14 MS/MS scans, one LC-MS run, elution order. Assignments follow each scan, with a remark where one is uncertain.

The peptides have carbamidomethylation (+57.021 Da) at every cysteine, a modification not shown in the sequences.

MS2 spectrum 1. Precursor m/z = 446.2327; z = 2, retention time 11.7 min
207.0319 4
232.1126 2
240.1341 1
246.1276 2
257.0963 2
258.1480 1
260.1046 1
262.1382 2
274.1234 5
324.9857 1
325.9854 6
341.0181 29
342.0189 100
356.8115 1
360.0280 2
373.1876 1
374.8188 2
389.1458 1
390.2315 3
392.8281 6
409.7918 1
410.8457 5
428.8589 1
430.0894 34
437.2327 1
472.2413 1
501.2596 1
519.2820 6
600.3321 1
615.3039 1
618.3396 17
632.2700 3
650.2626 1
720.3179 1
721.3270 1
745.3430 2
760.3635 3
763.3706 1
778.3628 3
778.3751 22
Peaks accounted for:
778.3751  y6
618.3396  y5
519.2820  y4
274.1234  b2
760.3635  y6-H2O
390.2315  y3
246.1276  a2
745.3430  b6
262.1382  y2
437.2327  precursor-H2O++
600.3321  y5-H2O
389.1458  int. CVE
373.1876  b3
501.2596  y4-H2O
Candidates, best first:
* ICVEKDK | very strong
Mods: only the fixed ones | Theoretical neutral mass: 890.4532 Da | Share of listed intensity explained: 24% | Backbone bonds with an ion: 6 of 6

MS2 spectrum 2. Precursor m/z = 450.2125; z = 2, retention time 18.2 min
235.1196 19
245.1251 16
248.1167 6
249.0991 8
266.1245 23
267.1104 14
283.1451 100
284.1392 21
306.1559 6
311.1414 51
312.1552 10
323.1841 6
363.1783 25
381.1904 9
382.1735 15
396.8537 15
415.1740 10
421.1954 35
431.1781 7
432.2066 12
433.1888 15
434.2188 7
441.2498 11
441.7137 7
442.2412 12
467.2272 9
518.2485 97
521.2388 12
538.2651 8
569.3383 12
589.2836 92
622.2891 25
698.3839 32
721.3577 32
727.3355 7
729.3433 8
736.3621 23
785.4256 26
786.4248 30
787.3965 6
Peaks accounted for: no assignments
Candidates, best first: no peptide assigned

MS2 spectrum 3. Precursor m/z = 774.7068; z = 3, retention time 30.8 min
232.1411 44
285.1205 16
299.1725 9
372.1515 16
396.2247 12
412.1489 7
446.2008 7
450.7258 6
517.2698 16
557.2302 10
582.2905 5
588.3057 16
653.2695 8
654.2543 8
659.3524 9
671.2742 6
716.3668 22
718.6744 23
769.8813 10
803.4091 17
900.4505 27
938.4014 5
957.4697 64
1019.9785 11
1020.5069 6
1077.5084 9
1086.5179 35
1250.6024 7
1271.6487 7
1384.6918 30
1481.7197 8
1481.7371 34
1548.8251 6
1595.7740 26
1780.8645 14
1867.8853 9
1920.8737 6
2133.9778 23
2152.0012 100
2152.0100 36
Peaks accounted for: no assignments
Candidates, best first: no peptide assigned

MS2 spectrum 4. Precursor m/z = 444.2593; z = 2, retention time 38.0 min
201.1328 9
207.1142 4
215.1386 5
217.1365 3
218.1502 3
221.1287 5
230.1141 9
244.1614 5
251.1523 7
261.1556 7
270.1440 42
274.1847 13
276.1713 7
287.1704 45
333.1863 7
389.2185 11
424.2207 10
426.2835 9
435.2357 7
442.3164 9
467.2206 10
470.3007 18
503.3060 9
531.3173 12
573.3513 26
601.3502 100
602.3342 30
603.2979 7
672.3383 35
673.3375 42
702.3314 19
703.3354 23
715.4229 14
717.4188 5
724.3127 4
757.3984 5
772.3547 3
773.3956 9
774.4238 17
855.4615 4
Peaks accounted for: no assignments
Candidates, best first: unidentified

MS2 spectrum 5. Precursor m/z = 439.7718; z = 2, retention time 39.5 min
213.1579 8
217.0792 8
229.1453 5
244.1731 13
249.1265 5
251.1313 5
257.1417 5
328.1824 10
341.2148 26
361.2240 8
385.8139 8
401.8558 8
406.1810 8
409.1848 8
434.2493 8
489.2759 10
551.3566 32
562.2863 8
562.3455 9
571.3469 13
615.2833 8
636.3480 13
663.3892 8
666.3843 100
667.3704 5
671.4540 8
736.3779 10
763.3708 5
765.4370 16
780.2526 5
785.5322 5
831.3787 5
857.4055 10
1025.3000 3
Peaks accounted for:
666.3843  y6
551.3566  y5
341.2148  y3
765.4370  y7
328.1824  b3
213.1579  b2
Candidates, best first:
* LVDPLPPK | moderate

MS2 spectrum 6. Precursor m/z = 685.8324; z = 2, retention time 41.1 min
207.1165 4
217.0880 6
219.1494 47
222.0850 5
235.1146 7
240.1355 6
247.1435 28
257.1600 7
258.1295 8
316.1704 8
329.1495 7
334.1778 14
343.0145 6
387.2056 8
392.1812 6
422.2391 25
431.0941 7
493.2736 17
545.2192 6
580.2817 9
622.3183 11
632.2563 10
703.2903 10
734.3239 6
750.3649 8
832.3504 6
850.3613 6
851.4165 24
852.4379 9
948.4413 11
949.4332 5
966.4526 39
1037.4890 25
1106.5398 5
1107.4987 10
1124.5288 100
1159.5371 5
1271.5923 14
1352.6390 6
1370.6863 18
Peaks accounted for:
1124.5288  y10
219.1494  a2
966.4526  y8
247.1435  b2
1037.4890  y9
334.1778  b3
948.4413  y8-H2O
1107.4987  y10-NH3
387.2056  b4-H2O
316.1704  b3-H2O
949.4332  y8-NH3
Candidates, best first:
* FVSAEELM(ox)ETAK | weak

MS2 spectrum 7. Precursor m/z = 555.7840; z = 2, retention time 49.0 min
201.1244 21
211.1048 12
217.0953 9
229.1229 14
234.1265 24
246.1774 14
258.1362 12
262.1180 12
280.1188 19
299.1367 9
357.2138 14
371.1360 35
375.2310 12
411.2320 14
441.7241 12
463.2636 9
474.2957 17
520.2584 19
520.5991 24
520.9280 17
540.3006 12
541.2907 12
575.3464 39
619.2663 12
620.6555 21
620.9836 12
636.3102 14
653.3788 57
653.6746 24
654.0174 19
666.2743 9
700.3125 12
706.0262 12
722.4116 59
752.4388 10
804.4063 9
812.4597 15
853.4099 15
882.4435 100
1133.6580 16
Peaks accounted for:
882.4435  y7
722.4116  y6
575.3464  y5
371.1360  b3-H2O
201.1244  a2
474.2957  y4
229.1229  b2
246.1774  y2
357.2138  y3-H2O
375.2310  y3
441.7241  y7++
619.2663  b5-H2O
211.1048  b2-H2O
Candidates, best first:
* EVCFTVEVK | strong
Mods: only the fixed ones | Theoretical neutral mass: 1109.5427 Da | Share of listed intensity explained: 45% | Backbone bonds with an ion: 6 of 8

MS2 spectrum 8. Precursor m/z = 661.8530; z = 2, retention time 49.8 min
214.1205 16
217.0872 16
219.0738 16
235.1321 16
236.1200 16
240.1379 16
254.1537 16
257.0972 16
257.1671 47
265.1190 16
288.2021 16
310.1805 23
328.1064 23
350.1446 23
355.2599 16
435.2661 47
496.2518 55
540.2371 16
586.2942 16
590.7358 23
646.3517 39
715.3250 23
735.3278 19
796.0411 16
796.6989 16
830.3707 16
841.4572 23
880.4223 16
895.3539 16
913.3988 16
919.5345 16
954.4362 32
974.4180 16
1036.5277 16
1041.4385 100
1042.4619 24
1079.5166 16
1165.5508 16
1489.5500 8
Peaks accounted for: no assignments
Candidates, best first: unknown

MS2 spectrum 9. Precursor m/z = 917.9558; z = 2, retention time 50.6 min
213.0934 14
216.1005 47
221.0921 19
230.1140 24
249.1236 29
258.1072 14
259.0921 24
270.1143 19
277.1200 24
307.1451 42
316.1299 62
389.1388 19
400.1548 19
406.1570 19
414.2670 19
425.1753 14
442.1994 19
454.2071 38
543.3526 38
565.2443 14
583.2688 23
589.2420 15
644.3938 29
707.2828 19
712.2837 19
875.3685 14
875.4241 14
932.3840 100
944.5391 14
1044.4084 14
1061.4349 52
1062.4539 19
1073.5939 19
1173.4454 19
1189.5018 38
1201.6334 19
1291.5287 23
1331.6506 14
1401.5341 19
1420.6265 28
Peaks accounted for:
543.3526  y5
249.1236  a2
644.3938  y6
277.1200  b2
406.1570  b3
1201.6334  y11
Candidates, best first:
* FEEVEEEEVATPVTVK | moderate

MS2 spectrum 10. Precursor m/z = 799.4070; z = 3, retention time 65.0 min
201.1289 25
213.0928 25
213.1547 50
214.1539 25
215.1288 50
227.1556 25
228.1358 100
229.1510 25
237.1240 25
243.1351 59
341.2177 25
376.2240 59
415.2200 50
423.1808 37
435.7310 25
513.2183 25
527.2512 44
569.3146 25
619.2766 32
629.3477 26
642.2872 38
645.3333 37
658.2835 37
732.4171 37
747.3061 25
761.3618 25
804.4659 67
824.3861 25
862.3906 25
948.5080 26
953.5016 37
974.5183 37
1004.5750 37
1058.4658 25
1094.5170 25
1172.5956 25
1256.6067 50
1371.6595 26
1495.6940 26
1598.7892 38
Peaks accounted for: no assignments
Candidates, best first: no reliable match

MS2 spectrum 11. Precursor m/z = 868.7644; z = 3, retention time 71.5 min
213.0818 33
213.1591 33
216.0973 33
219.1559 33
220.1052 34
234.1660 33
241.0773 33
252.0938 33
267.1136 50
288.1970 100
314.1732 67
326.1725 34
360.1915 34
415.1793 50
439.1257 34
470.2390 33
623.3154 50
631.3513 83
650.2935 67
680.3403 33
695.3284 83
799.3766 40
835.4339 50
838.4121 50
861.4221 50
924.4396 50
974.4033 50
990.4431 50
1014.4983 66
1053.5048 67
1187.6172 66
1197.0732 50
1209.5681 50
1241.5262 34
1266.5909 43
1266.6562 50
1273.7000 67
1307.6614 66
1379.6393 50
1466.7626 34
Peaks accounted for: no assignments
Candidates, best first: none found

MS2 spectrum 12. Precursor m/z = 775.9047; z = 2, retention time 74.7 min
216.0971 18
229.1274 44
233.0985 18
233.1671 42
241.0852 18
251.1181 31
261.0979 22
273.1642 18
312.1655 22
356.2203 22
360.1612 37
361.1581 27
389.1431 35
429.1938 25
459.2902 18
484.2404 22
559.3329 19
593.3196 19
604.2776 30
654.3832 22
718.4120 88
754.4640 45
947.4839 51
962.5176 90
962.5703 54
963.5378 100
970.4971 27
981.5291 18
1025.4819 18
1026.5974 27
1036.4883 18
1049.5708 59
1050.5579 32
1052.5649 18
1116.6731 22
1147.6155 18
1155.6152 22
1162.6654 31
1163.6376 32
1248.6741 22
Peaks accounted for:
962.5176  y8
718.4120  y6
1049.5708  y9
389.1431  b3
1162.6654  y10
604.2776  int. PFPFD
361.1581  a3
233.0985  a2
Candidates, best first:
* MEQLSPFPFDLVK | moderate

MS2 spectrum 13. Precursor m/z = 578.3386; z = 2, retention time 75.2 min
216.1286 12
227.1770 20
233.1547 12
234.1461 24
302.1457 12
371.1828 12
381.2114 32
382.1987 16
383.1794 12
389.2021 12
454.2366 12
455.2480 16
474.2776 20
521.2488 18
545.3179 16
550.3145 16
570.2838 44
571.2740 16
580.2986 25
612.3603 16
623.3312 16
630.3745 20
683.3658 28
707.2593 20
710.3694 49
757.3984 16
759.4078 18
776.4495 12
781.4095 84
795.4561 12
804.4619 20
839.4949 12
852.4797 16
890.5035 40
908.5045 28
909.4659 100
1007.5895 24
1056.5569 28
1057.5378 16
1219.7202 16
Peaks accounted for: no assignments
Candidates, best first: none found

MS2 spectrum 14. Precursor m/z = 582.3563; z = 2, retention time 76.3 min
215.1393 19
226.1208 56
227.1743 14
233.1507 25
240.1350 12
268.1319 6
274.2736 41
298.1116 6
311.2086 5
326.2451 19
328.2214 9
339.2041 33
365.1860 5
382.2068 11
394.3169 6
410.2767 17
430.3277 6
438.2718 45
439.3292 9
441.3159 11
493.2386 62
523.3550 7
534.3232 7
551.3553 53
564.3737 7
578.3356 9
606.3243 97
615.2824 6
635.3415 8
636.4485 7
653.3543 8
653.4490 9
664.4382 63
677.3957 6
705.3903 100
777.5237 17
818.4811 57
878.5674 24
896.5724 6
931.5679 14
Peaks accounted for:
664.4382  y5
551.3553  y4
438.2718  y3
878.5674  y7
328.2214  int. LTL
534.3232  y4-NH3
268.1319  b3-H2O
Candidates, best first:
* EGVLTLLYKK | moderate

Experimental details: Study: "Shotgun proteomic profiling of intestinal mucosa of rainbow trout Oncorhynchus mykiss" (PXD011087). The origin of the sample is Oncorhynchus mykiss. Digestion of the proteins employed trypsin. Spectrometer: TripleTOF 5600.